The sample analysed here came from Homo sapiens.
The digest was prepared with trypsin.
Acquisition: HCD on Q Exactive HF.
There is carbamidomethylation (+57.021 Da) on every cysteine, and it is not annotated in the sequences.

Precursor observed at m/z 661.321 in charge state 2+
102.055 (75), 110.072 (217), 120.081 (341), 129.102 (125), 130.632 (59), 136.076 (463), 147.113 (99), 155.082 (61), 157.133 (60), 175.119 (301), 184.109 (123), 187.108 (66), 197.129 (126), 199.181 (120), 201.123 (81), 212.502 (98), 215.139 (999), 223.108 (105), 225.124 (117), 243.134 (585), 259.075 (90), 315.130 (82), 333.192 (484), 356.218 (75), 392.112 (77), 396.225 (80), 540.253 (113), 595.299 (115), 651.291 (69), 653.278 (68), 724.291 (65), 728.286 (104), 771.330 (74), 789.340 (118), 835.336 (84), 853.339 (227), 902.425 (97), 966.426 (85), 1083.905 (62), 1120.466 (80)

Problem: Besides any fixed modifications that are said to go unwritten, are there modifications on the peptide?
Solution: Yes, namely oxidation on M6.

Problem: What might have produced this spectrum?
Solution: ELLIEM(ox)EDWK (99%)

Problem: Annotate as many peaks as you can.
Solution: {"102.055": "a1", "129.102": "y1-18", "147.113": "y1", "215.139": "a2", "225.124": "b2-18", "243.134": "b2", "333.192": "y2", "356.218": "b3", "392.112": "M(ox)ED internal", "540.253": "y8^2+", "724.291": "y5", "789.340": "y6-64", "835.336": "y6-18", "853.339": "y6", "902.425": "y7-64", "966.426": "y7"}

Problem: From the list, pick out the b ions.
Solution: b2 and b3.

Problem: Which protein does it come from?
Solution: Fibrinogen beta chain (FGB, P02675), residues 339 to 348.